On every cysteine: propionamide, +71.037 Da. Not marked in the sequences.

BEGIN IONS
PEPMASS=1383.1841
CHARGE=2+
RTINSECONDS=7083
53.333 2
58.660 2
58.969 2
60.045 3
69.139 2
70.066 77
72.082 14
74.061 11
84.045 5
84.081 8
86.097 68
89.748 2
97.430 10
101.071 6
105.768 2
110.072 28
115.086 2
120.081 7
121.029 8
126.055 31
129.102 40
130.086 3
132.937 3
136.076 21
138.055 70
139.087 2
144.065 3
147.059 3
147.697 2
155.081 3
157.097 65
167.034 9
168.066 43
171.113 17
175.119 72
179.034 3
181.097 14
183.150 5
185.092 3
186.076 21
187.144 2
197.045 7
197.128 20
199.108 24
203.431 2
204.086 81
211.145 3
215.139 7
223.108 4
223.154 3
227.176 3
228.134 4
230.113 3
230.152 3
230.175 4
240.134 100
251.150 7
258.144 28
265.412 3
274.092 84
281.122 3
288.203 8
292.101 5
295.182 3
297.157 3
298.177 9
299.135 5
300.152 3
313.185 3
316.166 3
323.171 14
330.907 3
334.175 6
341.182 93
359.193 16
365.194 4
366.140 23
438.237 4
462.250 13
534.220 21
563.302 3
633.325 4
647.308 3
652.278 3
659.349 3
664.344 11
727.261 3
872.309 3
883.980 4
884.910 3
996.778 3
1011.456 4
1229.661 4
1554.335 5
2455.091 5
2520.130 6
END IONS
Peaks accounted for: none
Putative peptide: unknown

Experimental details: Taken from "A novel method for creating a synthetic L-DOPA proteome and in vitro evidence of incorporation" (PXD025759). Sampled organism(s): Homo sapiens. Sample conditions: strain: SH-SY5Y; material: cell lysate tryptic digest (pooled, untreated cells); treatment: none (unconverted control digest); dose: none. The peptides result from digestion with trypsin. MS/MS acquired on Q Exactive.